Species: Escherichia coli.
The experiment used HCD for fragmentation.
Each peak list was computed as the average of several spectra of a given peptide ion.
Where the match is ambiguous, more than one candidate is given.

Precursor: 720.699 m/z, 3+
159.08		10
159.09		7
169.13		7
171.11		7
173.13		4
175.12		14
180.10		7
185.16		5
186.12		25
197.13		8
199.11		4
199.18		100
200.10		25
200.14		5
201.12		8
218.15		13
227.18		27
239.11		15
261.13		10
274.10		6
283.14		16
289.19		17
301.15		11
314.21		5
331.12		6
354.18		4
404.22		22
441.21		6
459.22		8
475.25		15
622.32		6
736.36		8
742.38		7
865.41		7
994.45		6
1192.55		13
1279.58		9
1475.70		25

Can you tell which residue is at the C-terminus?
Lysine (K)

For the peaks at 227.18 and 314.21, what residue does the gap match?
Gap: 87.03 | Match: serine (S) | Residue mass: 87.03

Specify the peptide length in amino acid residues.
Residues: 21.

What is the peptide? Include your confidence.
LISADGKPVSPTEENFAN(+0.98)AAK (99%)

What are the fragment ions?
a2 199.18
b2 227.18
y14 1475.70
int(GK) 186.12
y4 404.22
y3 289.19
y5 475.25
y11 1192.55
y2 218.15
int(DGK) 301.15
int(SA) 159.08
y12 1279.58
y7 736.36
int(PV) 197.13
y2-NH3 201.12
int(PV-CO) 169.13
y8 865.41
int(PT-CO) 171.11
y6 622.32
int(SADG) 331.12
y9 994.45
int(SAD) 274.10
b3 314.21
y2-H2O 200.14
int(PT) 199.11

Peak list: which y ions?
y2, y3, y4, y5, y6, y7, y8, y9, y11, y12 and y14.

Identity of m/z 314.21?
m/z 314.21 is b3: the first 3 residues (LIS), charge 1+.

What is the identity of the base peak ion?
m/z 199.18 is identified as a2, representing the first 2 residues (LI), charge 1+, minus CO.